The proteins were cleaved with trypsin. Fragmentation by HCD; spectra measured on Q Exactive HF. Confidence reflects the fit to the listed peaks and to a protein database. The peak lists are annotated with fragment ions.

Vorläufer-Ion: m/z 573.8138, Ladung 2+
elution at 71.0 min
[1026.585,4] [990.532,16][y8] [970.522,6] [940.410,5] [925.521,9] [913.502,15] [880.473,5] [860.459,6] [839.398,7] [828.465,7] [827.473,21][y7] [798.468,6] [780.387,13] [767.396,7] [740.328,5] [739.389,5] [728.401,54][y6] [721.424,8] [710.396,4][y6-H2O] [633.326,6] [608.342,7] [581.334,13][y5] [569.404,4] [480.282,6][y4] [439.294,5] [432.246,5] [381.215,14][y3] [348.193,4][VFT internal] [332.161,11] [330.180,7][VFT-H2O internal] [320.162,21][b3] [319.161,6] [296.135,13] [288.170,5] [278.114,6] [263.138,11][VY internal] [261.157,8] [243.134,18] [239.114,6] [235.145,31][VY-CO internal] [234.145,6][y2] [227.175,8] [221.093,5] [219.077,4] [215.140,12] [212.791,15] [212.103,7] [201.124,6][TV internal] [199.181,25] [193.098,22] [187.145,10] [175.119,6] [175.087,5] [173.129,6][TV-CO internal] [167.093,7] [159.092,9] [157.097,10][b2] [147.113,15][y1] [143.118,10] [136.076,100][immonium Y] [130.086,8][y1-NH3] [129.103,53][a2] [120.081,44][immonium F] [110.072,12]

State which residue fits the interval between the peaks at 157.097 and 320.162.
Taking the difference yields 163.065, in agreement with tyrosine (Y), residue mass 163.063.

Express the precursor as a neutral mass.
1145.613 Da, from (m/z − 1.00728) × 2.

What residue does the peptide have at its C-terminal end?
K, lysine.

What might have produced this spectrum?
1. GVYVFTVFSK	0.99

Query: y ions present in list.
y1, y2, y3, y4, y5, y6, y7 and y8.